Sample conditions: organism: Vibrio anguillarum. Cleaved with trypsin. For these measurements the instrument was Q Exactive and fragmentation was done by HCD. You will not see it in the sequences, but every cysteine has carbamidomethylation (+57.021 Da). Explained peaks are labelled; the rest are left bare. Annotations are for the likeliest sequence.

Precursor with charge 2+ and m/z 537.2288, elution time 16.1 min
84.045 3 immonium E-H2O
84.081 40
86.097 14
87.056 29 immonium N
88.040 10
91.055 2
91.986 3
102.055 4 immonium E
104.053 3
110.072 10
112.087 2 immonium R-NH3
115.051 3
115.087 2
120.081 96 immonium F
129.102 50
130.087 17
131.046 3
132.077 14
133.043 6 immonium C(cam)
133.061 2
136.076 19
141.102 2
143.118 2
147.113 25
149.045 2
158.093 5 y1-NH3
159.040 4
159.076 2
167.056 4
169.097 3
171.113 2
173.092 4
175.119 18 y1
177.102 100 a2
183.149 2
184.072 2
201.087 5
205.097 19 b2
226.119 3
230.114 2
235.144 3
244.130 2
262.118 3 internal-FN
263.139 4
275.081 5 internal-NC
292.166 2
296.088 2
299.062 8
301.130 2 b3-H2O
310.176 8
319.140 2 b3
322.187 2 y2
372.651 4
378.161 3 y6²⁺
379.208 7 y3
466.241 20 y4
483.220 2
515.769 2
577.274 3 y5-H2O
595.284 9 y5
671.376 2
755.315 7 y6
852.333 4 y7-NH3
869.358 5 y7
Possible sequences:
1. GFNCESGFR (confidence 99%)
PTMs: only the fixed ones | Elemental formula: C45H64N14O15S | Calculated monoisotopic mass: 1072.4396 Da | Mass error: +3.2 ppm | Matched intensity: 55% | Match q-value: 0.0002 | Precursor neutral mass: 1072.443 Da | Order not shown by the fragments: G1-F2